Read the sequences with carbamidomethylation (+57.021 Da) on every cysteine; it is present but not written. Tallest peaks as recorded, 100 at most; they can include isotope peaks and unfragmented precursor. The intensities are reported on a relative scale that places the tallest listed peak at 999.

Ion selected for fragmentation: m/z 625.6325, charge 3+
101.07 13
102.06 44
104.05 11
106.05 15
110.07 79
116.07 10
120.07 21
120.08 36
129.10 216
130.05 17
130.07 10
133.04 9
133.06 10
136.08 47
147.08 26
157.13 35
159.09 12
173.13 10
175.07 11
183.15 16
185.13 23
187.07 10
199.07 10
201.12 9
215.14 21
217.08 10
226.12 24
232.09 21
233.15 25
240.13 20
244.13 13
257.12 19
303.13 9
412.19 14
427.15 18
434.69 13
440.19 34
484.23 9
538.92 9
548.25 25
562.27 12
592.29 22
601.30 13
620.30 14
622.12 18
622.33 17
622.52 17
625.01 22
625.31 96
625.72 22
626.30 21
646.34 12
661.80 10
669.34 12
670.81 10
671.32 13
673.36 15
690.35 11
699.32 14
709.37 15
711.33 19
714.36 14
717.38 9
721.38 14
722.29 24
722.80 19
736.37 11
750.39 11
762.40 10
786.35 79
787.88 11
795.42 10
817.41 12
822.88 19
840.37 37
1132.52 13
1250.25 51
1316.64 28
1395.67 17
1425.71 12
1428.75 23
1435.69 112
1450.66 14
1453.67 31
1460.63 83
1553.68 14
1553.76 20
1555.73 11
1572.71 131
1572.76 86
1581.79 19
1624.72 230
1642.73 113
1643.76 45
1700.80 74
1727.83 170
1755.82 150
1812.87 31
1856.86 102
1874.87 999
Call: SSGAHGEEGSARMWKALT
P(correct): 90%
Modifications: none
Monoisotopic mass: 1873.8741 Da
Matched intensity: 57%
Bonds covered: 8 of 17
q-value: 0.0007
Source protein: Cytochrome c oxidase subunit 6A1, mitochondrial (Cox6a1, P43024)
Measured neutral mass: 1873.876 Da
Peak labels:
- 120.07: y1
- 233.15: y2
- 1435.69: y13
- 1572.76: y14
- 1643.76: y15
- 1700.80: y16
- 175.07: b2
- 232.09: b3
- 303.13: b4
- 440.19: b5
- 722.29: b14^2
- 786.35: b15^2
- 1642.73: b16
- 1755.82: b17
- 102.06: y1-18
- 215.14: y2-18
- 1555.73: y14-17
- 1553.68: b15-18
- 1624.72: b16-18
- 147.08: a2
- 412.19: a5
- 1727.83: a17
- 1874.87: prec
- 104.05: M immonium
- 110.07: H immonium
- 159.09: W immonium

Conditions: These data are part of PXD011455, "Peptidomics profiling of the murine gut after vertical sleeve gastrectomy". Species sampled: Mus musculus. Conditions of this sample: extract: 80% acetonitrile supernatant, HLB solid phase extraction, reduced and alkylated peptides. No protease was added before measurement. The instrument was Q Exactive.